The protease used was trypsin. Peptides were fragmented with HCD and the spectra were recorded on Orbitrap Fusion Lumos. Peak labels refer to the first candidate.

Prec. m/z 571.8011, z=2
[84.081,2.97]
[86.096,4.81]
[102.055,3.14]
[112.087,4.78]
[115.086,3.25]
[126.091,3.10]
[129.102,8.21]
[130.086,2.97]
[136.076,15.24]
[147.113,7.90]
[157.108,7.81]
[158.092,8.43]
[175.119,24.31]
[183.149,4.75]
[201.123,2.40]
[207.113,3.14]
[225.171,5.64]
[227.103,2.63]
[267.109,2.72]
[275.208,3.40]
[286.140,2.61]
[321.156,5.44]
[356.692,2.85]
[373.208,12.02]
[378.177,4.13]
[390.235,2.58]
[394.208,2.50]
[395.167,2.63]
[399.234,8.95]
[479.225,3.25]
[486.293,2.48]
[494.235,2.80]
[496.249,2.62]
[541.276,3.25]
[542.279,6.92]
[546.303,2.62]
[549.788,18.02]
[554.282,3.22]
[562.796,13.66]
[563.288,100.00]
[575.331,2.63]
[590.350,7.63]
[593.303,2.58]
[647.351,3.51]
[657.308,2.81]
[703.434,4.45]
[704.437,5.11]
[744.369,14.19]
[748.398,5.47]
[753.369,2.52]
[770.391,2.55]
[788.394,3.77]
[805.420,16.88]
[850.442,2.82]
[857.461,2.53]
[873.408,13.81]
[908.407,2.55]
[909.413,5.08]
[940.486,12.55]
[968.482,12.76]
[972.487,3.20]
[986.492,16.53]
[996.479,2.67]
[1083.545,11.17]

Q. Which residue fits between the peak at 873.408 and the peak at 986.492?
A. The gap comes to 113.084. The residue that fits is leucine or isoleucine (L/I), residue mass 113.084.

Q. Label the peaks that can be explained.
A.
- 175.119: y1
- 496.249: y4
- 744.369: y6
- 873.408: y7
- 986.492: y8
- 399.234: b3
- 546.303: b4
- 647.351: b5
- 748.398: b6
- 805.420: b7
- 968.482: b8
- 157.108: y1-H2O
- 158.092: y1-NH3
- 321.156: y2-NH3
- 378.177: y3-NH3
- 479.225: y4-NH3
- 788.394: b7-NH3
- 394.208: b7-H2O²⁺
- 940.486: a8
- 562.796: precursor-H2O²⁺
- 563.288: precursor-NH3²⁺
- 86.096: Imm-L/I
- 102.055: Imm-E
- 112.087: Imm-R-NH3
- 136.076: Imm-Y

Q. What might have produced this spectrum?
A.
  RIEFTTGYR	0.99

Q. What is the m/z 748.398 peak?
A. For m/z 748.398, the assignment is b6: the first 6 residues (RIEFTT), charge 1+.

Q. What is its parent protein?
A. Integrase (PIOMA14_II_0542, A0A0T7APM1), residues 51 to 59 (not unique: other genes encoding it, 10).

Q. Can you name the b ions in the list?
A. b3, b4, b5, b6, b7 and b8.

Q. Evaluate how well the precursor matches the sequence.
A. A theoretical m/z of 571.8013 puts the error at -0.3 ppm.